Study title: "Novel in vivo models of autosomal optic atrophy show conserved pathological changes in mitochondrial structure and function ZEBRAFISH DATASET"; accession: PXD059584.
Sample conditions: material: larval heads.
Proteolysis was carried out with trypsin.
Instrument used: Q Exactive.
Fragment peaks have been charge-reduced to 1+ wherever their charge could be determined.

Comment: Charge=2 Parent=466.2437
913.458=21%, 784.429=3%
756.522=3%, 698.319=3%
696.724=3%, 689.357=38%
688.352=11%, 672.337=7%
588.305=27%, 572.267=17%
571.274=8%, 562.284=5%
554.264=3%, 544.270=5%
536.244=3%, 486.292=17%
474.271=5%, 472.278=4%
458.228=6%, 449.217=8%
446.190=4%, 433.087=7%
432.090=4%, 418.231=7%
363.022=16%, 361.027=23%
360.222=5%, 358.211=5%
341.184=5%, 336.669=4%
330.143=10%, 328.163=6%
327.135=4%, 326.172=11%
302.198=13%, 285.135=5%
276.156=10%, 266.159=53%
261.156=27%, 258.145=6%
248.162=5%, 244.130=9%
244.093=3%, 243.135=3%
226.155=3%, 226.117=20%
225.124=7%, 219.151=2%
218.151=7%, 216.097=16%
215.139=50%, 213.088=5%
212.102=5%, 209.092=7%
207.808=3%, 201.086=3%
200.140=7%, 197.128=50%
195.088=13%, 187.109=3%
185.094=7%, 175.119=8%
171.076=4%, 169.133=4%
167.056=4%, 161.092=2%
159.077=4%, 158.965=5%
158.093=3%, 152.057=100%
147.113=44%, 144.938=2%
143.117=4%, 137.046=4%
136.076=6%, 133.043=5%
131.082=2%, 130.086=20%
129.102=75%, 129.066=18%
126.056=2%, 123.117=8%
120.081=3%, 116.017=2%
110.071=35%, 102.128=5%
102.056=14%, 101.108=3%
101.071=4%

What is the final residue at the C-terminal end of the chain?
K, lysine.

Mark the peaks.
147.113 (y1 +K) | 261.156 (y2 +N) | 360.222 (y3 +V) | 474.271 (y4 +N) | 588.305 (y5 +N) | 689.357 (y6 +T) | 243.135 (b2 +EI) | 458.228 (b4 +TN) | 572.267 (b5 +N) | 129.102 (y1-H2O) | 130.086 (y1-NH3) | 244.130 (y2-NH3) | 571.274 (y5-NH3) | 672.337 (y6-NH3) | 336.669 (y6-NH3^2+) | 784.429 (y7-H2O) | 225.124 (b2-H2O) | 326.172 (b3-H2O) | 554.264 (b5-H2O) | 102.056 (a1) | 215.139 (a2) | 544.270 (a5) | 328.163 (internal-NNV) | 330.143 (internal-TNN) | 101.108 (imm(K))

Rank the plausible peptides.
EITNNVNK
Confidence in the match: 0.99

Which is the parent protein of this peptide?
Apolipoprotein Bb, tandem duplicate 1 isoform X1 (apobb.1, A0A8M2B7H0), residues 723 to 730.

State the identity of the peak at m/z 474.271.
Identity of m/z 474.271: y4 - the last 4 residues (NVNK), charge 1+.

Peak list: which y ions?
y1, y2, y3, y4, y5 and y6.

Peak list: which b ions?
b2, b4 and b5.